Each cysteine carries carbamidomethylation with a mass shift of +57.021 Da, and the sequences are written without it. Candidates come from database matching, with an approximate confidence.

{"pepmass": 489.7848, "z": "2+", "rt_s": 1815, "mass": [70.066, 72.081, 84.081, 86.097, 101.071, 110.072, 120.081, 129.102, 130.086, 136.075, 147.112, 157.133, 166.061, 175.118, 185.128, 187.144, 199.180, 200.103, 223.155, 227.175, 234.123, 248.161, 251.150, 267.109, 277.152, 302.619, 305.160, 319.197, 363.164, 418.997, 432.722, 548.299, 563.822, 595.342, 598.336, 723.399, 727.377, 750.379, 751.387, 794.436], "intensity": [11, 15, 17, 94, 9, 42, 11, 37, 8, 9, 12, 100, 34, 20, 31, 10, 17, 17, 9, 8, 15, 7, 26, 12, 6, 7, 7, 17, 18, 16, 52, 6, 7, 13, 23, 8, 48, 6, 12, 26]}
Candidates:
1. AIAQYIATK: 99%
Chemical formula: C45H75N11O13; Monoisotopic mass: 977.5546 Da; Share of listed intensity explained: 48%; Backbone bonds with an ion: 6 of 8; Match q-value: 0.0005; Protein: GST N-terminal domain-containing protein (ASPBRDRAFT_35578, A0A1L9U2M5); Protein positions: 632-640; Taxon: Aspergillus brasiliensis; Precursor neutral mass: 977.555 Da
Identified fragments: y(1) (147.112), y(2) (248.161), y(3) (319.197), y(5) (595.342), y(6) (723.399), y(7) (794.436), b(2) (185.128), y(1)-H2O (129.102), y(1)-NH3 (130.086), a(2) (157.133), int. AQY (363.164), immonium K-NH3 (84.081), immonium L/I (86.097), immonium Q (101.071), immonium Y (136.075)

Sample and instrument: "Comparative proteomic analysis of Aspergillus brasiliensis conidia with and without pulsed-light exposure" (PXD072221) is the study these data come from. Material from Aspergillus brasiliensis CBS 101740 was analysed. Conditions of this sample: strain: CBS 101740; material: conidia; treatment: pulsed light; dose: 1.24 J/cm2. The protease here was trypsin. The instrument was Q Exactive HF.